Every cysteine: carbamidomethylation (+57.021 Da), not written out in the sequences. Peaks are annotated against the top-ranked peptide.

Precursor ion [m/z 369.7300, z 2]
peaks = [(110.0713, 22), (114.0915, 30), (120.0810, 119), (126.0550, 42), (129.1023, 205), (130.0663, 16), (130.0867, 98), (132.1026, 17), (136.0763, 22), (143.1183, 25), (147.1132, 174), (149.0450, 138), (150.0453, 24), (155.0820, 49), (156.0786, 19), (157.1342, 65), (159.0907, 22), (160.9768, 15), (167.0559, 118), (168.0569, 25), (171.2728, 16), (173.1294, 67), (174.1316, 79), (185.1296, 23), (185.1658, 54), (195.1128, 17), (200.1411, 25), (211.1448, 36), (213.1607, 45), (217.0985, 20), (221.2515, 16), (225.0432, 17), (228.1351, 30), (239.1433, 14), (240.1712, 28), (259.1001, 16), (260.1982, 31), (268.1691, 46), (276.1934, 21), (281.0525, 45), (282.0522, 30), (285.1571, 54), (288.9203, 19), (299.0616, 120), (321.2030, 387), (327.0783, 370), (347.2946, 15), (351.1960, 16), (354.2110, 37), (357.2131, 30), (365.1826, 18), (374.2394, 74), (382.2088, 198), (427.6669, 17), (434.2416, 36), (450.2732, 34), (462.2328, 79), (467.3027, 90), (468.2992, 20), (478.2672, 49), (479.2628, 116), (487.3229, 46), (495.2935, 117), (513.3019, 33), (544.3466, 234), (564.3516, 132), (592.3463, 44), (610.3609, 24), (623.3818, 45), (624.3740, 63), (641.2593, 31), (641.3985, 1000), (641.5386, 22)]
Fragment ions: 129.1023 [y1-H2O], 130.0867 [y1-NH3], 147.1132 [y1], 155.0820 [int. PG], 195.1128 [b2], 200.1411 [int. LN-CO], 228.1351 [int. LN], 260.1982 [y2], 285.1571 [int. GLN], 321.2030 [y6(2+)], 357.2131 [y3-NH3], 374.2394 [y3], 382.2088 [int. PGLN], 462.2328 [b5-NH3], 479.2628 [b5], 487.3229 [y4], 495.2935 [int. PGLNL], 544.3466 [y5], 564.3516 [a6], 592.3463 [b6], 624.3740 [y6-NH3], 641.3985 [y6]
Peptide: PPGLNLK, probability 99%
Mods: none | Theoretical neutral mass: 737.4436 Da | Mass error: +2.5 ppm | Explained intensity: 58% | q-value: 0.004 | Protein: Amine oxidase [flavin-containing] (mao, Q6NSN2) | Position in protein: 266-272 | Protein's organism: Danio rerio | Observed mass: 737.445 Da | Cleavage: one end was not made by the enzyme

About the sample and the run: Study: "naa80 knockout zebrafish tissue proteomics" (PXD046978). In terms of species, the sample is from Danio rerio. Sample conditions: material: gut; genotype: wild type. The protease here was trypsin. Which instrument and fragmentation? Orbitrap Exploris 480 and HCD.